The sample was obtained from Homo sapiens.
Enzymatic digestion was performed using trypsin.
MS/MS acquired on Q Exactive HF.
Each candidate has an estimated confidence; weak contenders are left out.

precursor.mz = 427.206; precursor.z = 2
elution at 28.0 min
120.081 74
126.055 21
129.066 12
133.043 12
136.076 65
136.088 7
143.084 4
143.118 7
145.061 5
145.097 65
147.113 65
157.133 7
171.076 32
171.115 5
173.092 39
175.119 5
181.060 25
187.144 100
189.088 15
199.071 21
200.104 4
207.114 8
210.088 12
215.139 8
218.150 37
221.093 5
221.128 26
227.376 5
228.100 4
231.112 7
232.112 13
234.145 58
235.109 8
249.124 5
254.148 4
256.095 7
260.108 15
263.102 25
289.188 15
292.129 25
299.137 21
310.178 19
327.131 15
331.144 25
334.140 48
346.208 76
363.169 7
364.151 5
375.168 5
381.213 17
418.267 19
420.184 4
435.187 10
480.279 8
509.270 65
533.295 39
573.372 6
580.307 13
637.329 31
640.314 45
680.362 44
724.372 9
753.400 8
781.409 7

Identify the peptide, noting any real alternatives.
ESGAYGAAK, 99%

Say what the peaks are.
136.076	imm Y
147.113	y1
189.088	a2
199.071	b2-H2O
200.104	int. GAA
218.150	y2
256.095	b3-H2O
289.188	y3
292.129	int. GAY
327.131	b4-H2O
346.208	y4
509.270	y5
580.307	y6
637.329	y7
Another precursor seems to contribute: TLC(cam)VAYK/2 at m/z 427.73, with b2 215.139, y2 310.178, b3 375.168, y3 381.213, y4 480.279, y5 640.314, y6 753.400